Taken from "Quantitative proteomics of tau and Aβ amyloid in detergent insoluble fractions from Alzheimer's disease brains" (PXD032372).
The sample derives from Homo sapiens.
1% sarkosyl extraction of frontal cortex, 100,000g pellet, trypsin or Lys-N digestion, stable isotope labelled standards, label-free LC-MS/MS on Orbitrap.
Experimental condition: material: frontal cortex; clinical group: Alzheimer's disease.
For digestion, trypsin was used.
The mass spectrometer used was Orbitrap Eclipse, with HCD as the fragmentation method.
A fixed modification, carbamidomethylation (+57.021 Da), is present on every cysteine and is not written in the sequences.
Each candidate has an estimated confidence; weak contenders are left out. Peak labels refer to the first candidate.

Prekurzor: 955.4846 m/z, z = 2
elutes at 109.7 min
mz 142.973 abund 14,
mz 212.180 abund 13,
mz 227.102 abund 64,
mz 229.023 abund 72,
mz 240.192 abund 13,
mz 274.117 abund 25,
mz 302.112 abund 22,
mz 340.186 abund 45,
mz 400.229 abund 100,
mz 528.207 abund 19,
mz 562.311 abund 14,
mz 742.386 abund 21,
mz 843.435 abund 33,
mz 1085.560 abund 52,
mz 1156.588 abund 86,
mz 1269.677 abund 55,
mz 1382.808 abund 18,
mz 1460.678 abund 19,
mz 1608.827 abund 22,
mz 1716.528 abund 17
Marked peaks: 227.10 internal PE | 274.12 a2 | 302.11 b2 | 340.19 internal PEI | 400.23 y3 | 528.21 b4 | 742.39 y6 | 843.44 y7 | 1085.56 y9 | 1156.59 y10 | 1269.68 y11
First choice: DWPEILAELTNLDPQR
Confidence: confident
Runners-up: none
Calculated monoisotopic mass: 1908.9581 Da
Mass error: -1.8 ppm
Intensity explained: 72%
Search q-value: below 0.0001
Protein's organism: Homo sapiens
Precursor neutral mass: 1908.955 Da
Order taken from the database: D1-W2, P3-E4, E8-L9, N11-D13, P14-R16